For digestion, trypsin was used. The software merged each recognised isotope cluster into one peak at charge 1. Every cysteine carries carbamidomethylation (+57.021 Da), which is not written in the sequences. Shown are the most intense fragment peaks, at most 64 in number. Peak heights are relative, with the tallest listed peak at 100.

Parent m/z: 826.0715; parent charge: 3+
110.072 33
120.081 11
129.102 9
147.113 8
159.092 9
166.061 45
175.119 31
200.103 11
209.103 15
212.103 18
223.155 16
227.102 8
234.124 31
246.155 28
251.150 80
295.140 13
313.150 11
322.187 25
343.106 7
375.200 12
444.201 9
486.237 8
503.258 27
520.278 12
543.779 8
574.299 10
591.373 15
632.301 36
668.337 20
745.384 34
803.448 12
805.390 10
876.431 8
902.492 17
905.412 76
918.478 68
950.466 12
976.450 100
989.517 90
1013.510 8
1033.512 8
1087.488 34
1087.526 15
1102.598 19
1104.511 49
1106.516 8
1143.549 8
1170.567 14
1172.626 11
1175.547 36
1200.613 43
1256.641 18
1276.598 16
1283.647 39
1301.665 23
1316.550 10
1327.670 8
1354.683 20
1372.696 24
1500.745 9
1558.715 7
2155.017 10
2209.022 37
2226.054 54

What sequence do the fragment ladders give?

For precursor m/z 826.0715 and charge 3+: neutral mass 2475.193 Da.

Start at 19.018 (water plus a proton) and follow the y series from the C-terminus:
y1 175.119: +156.101 = R
y2 246.155: +71.036 = A
y3 375.200: +129.045 = E
y4 503.258: +128.058 = Q
y5 632.301: +129.043 = E
y6 745.384: +113.083 = L/I
y7 905.412: +160.028 = C(+57.02)
y8 976.450: +71.038 = A
y9 1104.511: +128.061 = Q
y10 1175.547: +71.036 = A
y11 1276.598: +101.051 = T
y? 1558.715: +282.117 = a stretch that the mass alone does not identify
y? 2155.017: +596.302 = a stretch that the mass alone does not identify
y? 2226.054: +71.037 = A
Last y -> MH+ (whole peptide): 250.15 = possibly H + L/I

Take a proton (1.007) as the start and read the b series from the N-terminus:
b2 251.150: +250.143 = possibly H + L/I
b3 322.187: +71.037 = A
b5 591.373: +269.186 = possibly L/I + R
b7 803.448: +212.075 = possibly D + P
b8 918.478: +115.030 = D
b9 989.517: +71.039 = A
b11 1200.613: +211.096 = possibly N + P
b12 1301.665: +101.052 = T
b13 1372.696: +71.031 = A
b14 1500.745: +128.049 = Q

Putting the steps together: [250.143 Da]A[269.186 Da][212.075 Da]DA[211.096 Da]TAQACLEQEAR. This is not a full sequence. L = Leu or Ile.

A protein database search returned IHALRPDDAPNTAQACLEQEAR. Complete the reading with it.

250.143 = IH (calculated 250.143)
269.186 = LR (calculated 269.185)
212.075 = PD (calculated 212.080)
211.096 = PN (calculated 211.096)
Whole peptide: calculated 2475.192 Da, measured 2475.193.

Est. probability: 99%
Peaks accounted for: imm(H) = 110.072 | y1 = 175.119 | int AQ = 200.103 | int HA = 209.103 | int PN = 212.103 | a2 = 223.155 | y2 = 246.155 | b2 = 251.150 | int PNT-H2O = 295.140 | int PNT = 313.150 | b3 = 322.187 | y3 = 375.200 | y7-H2O(2+) = 444.201 | y4 = 503.258 | b5 = 591.373 | y5 = 632.301 | y6 = 745.384 | b7 = 803.448 | y7 = 905.412 | b8 = 918.478 | y8 = 976.450 | b9 = 989.517 | y9-NH3 = 1087.488 | y9 = 1104.511 | y10 = 1175.547 | b11 = 1200.613 | y11 = 1276.598 | b12-H2O = 1283.647 | b12 = 1301.665 | b13-H2O = 1354.683 | b13 = 1372.696 | b14 = 1500.745 | y14 = 1558.715 | y19 = 2155.017 | y20-NH3 = 2209.022 | y20 = 2226.054